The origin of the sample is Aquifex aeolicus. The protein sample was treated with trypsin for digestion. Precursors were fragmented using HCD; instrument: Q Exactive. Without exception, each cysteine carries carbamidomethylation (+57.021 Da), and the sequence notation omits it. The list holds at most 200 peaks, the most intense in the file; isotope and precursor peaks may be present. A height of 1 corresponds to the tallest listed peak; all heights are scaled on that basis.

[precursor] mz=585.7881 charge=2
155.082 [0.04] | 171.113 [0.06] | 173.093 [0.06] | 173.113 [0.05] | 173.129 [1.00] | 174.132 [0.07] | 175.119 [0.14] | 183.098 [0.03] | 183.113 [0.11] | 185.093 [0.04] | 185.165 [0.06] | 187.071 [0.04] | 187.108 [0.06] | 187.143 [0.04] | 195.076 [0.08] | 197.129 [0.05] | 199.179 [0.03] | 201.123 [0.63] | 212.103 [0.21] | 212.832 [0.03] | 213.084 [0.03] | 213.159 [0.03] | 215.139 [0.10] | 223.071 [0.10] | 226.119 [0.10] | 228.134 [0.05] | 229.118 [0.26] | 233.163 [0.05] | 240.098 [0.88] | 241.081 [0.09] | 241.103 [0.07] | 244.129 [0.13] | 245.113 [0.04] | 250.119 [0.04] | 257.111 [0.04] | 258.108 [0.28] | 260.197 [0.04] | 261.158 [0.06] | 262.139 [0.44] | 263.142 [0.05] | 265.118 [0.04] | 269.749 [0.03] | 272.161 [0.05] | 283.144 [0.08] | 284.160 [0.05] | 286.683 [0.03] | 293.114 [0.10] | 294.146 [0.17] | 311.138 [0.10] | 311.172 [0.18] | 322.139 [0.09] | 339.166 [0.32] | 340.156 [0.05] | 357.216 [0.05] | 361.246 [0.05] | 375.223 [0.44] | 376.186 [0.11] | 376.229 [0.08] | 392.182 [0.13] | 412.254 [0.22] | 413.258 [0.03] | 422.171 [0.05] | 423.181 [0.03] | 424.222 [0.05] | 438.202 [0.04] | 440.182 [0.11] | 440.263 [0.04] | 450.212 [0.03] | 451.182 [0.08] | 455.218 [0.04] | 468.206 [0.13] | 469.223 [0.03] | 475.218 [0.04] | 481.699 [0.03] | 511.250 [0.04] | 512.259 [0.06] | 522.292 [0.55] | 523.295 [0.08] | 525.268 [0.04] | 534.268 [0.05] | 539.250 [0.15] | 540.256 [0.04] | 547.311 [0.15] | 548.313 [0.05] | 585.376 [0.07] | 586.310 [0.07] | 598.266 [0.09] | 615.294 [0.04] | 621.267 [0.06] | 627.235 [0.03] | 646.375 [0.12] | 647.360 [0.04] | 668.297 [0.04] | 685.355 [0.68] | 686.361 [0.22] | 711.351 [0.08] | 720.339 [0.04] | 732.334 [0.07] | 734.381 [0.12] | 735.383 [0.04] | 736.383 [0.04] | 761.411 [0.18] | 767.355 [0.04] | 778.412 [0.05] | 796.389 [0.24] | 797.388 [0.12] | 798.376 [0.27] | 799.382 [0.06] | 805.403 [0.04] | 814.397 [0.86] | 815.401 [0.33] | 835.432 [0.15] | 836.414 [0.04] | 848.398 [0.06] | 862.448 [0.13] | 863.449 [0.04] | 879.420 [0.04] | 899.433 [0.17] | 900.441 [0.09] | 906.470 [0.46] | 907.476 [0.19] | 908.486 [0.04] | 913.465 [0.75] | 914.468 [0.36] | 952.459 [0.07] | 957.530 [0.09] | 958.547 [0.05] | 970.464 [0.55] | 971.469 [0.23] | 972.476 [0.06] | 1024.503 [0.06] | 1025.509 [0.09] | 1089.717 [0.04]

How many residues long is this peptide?
Length: 9 residues.

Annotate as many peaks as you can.
201.12 = internal VE-CO; 228.13 = internal QV; 229.12 = internal VE; 233.16 = internal FL-CO; 240.10 = b2-H2O; 241.08 = b2-NH3; 241.10 = b2-H2O isotope; 244.13 = y2-H2O; 245.11 = y2-NH3; 258.11 = b2; 261.16 = internal FL; 262.14 = y2; 263.14 = y2 isotope; 265.12 = internal EY-CO; 283.14 = internal YF-CO; 293.11 = internal EY; 311.14 = internal YF; 339.17 = b3-H2O; 357.22 = y3-H2O; 375.22 = y3; 376.19 = internal FLD; 376.23 = y3 isotope; 392.18 = internal VEY; 422.17 = internal EYF-H2O; 424.22 = internal YFL; 440.18 = internal EYF; 468.21 = b4-H2O; 512.26 = y8-H2O(2+); 522.29 = y4; 523.30 = y4 isotope; 539.25 = internal VEYF; 540.26 = internal VEYF isotope; 685.36 = y5; 686.36 = y5 isotope; 796.39 = y6-H2O; 797.39 = y6-H2O isotope; 814.40 = y6; 815.40 = y6 isotope; 913.47 = y7; 914.47 = y7 isotope; 1024.50 = y8-NH3

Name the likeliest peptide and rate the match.
EQVEYFLDK
Estimated confidence: very strong

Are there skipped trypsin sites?
Zero missed sites.